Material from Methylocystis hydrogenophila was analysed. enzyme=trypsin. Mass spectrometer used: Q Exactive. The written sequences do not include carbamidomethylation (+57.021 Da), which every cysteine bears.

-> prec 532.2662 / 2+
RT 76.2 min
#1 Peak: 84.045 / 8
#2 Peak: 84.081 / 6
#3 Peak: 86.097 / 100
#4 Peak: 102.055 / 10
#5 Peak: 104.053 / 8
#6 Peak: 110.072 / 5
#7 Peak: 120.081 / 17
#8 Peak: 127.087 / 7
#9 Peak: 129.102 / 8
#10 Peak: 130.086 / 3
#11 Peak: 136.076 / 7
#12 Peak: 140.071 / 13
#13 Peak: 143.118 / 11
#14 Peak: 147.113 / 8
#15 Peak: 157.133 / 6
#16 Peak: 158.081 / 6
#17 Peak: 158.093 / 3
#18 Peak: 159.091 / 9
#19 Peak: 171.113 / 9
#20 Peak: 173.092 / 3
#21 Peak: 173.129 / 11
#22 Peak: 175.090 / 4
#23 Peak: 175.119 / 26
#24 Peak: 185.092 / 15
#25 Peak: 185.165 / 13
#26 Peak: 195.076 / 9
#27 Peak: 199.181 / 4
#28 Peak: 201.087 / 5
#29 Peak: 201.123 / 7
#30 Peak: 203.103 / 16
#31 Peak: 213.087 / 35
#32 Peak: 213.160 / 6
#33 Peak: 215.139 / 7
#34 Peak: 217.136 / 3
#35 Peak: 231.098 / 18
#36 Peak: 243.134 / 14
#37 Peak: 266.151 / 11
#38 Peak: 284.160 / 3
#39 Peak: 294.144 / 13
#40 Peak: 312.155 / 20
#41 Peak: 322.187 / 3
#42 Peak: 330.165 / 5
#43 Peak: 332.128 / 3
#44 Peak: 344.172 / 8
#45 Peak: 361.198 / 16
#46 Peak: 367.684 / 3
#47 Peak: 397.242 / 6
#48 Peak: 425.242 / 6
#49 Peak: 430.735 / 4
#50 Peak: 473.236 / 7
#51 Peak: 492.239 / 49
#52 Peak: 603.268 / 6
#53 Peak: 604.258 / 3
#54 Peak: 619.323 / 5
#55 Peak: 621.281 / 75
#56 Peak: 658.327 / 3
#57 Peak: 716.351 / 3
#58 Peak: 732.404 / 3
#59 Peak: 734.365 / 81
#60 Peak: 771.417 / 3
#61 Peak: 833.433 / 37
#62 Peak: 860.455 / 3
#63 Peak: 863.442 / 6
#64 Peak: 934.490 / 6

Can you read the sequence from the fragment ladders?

Precursor record: m/z 532.2662 | charge 2+ | neutral mass 1062.518 Da.

The y-ion series, read from the C-terminus, with a start of 19.018 (water plus a proton):
y1 175.119: +156.101 = R
y2 361.198: +186.079 = W
y3 492.239: +131.041 = M
y4 621.281: +129.042 = E
y5 734.365: +113.084 = L/I
y6 833.433: +99.068 = V
y7 934.490: +101.057 = T
Last y ion to whole peptide (MH+): 129.04 = E

b series, N-terminal end first, starting from the mass of a proton (1.007):
b2 231.098: +230.091 = a gap that fits E + T, or M + V (order open)
b3 330.165: +99.067 = V

Peptide matched to the spectrum: ETVLEMWR, computed mass 1062.517 Da. Caveat: nothing in these steps tells L from I.

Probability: 99%
Peak assignments:
| m/z | ion |
|---|---|
| 84.05 | imm. E-H2O |
| 86.10 | imm. L/I |
| 102.06 | a1 |
| 104.05 | imm. M |
| 158.09 | y1-NH3 |
| 159.09 | imm. W |
| 173.13 | internal TV-CO |
| 175.12 | y1 |
| 185.17 | internal VL-CO |
| 201.12 | internal TV |
| 203.10 | a2 |
| 213.09 | b2-H2O |
| 213.16 | internal VL |
| 215.14 | internal LE-CO |
| 231.10 | b2 |
| 243.13 | internal LE |
| 312.16 | b3-H2O |
| 330.17 | b3 |
| 344.17 | y2-NH3 |
| 361.20 | y2 |
| 367.68 | y5^2 |
| 425.24 | b4-H2O |
| 492.24 | y3 |
| 603.27 | y4-H2O |
| 604.26 | y4-NH3 |
| 621.28 | y4 |
| 716.35 | y5-H2O |
| 734.37 | y5 |
| 833.43 | y6 |
| 934.49 | y7 |